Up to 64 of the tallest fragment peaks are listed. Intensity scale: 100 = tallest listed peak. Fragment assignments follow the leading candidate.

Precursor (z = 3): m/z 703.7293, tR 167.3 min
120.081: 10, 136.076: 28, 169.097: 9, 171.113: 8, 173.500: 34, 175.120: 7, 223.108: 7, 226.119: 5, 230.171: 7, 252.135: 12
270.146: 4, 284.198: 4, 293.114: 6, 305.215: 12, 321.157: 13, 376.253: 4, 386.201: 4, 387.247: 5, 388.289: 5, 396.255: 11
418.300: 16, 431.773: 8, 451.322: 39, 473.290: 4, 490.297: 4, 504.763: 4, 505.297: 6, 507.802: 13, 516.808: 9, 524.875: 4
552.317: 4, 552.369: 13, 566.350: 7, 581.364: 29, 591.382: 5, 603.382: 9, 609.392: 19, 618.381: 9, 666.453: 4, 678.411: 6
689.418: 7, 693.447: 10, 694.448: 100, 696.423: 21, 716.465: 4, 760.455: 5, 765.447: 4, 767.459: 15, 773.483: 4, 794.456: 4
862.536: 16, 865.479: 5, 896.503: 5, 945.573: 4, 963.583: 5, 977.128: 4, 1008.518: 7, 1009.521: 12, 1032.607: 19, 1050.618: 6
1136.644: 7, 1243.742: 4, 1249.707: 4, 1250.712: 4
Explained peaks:
mz,ion
451.322,y1
552.369,y2
609.392,y3
696.423,y4
767.459,y5
896.503,y6
418.300,b1
581.364,b2
694.448,b3
862.536,b5
963.583,b6
1050.618,b7
591.382,y3-H2O
678.411,y4-H2O
773.483,b4-H2O
945.573,b6-H2O
1032.607,b7-H2O
666.453,a3
169.097,int(PA)
252.135,int(PAT-H2O)
270.146,int(PAT)
293.114,int(YE)
136.076,Imm-Y
305.215,intact tag
Suggested sequence: [TMTpro]-LYLPATSYEASGTK[TMTpro] [secure, 99%]
Backbone bonds with an ion: 12 of 13
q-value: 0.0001

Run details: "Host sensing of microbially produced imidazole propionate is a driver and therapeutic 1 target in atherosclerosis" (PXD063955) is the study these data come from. Biological source: Mus musculus. Protease: trypsin. The fragmentation method was HCD, and the measurements were made on Orbitrap Fusion.